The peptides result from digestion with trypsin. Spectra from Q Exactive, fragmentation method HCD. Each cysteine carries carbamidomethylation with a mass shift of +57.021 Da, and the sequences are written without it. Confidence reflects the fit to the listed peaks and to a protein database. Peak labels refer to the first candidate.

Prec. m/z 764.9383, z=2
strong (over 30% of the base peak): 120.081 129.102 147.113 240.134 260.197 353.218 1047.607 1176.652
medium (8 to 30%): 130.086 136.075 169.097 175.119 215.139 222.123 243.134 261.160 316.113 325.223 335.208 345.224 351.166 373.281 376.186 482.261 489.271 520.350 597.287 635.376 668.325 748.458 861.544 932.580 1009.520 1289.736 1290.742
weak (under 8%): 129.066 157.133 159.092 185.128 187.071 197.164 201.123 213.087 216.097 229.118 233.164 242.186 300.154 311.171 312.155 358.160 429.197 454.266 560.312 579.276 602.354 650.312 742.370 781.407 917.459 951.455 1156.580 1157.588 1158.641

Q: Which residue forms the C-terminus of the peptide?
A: Lysine, K.

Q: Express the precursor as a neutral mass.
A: Neutral mass = 2 × (m/z − 1.00728) = 1527.862 Da.

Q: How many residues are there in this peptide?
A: 13 residues.

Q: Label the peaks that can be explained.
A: F immonium at 120.081; y1-H2O+ at 129.102; y1-NH3+ at 130.086; y1+ at 147.113; int AL-CO at 157.133; int AL at 185.128; int DA at 187.071; int ID-CO at 201.123; int IE-CO at 215.139; b2-H2O+ at 222.123; int ID at 229.118; int FL-CO at 233.164; b2+ at 240.134; y2-H2O+ at 242.186; int IE at 243.134; y2+ at 260.197; int FL at 261.160; int DAL at 300.154; int EDA at 316.113; a3+ at 325.223; b3-H2O+ at 335.208; b3+ at 353.218; int IED at 358.160; y3+ at 373.281; int IDF at 376.186; int IEDA at 429.197; a4+ at 454.266; b4+ at 482.261; int LIDF at 489.271; y4+ at 520.350; b5-H2O+ at 579.276; b5+ at 597.287; y5+ at 635.376; b6-H2O+ at 650.312; b6+ at 668.325; y6+ at 748.458; b7+ at 781.407; y7+ at 861.544; y8+ at 932.580; b9+ at 1009.520; y9+ at 1047.607; b10+ at 1156.580; b10+ iso1 at 1157.588; y10-H2O+ at 1158.641; y10+ at 1176.652; y11+ at 1289.736; y11+ iso1 at 1290.742

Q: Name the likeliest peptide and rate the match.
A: (-17.03)-QKIEDALIDFLLK, 0.99

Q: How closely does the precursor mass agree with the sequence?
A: We calculate m/z 764.9347, so the error is +4.7 ppm.

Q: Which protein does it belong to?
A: DUF1911 domain-containing protein (Cthe_2010, A3DGZ5, Acetivibrio thermocellus), residues 130 to 142.

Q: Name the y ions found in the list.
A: y1, y2, y3, y4, y5, y6, y7, y8, y9, y10 and y11.